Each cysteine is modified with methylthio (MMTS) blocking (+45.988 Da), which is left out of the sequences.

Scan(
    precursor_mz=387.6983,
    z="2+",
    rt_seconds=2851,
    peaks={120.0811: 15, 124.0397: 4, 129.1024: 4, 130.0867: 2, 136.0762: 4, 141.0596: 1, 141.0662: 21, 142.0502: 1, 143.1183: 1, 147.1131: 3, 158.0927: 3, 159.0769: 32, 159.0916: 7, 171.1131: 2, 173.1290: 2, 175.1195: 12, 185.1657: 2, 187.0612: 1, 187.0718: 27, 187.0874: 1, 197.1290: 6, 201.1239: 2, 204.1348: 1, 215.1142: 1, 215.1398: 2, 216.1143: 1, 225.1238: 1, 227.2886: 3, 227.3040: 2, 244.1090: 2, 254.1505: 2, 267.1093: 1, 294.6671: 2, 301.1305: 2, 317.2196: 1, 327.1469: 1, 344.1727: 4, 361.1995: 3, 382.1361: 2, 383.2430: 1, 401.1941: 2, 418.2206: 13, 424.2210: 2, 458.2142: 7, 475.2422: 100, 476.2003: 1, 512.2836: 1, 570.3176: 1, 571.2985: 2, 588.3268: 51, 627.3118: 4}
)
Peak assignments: 143.12 IG-CO internal, 158.09 y1-NH3, 159.08 a2, 159.09 imm W, 171.11 IG internal, 175.12 y1, 187.07 b2, 216.11 GW-CO internal, 244.11 GW internal, 294.67 y5++, 301.13 GGW internal, 344.17 y2-NH3, 361.20 y2, 401.19 y3-NH3, 418.22 y3, 458.21 y4-NH3, 475.24 y4, 571.30 y5-NH3, 588.33 y5
Leading candidate: GEIGGWR
Est. probability: 99%
Mods: none; Chemical formula: C34H51N11O10; Monoisotopic mass: 773.3820 Da; Matched intensity: 73%; Neutral mass: 773.382 Da; Stretches of unproven order: G1-E2

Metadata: The sample derives from Arabidopsis thaliana. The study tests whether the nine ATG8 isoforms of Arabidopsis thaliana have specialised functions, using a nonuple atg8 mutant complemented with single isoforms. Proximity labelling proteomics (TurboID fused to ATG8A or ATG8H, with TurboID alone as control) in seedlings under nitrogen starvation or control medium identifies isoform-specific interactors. Recorded for this sample: strain: Col-0; material: seedlings, 7-day-old; extract: streptavidin pull-down of biotinylated proteins, on-bead trypsin digest. The peptides come from proteins digested with trypsin. Acquisition details: instrument Orbitrap Exploris 480, fragmentation HCD.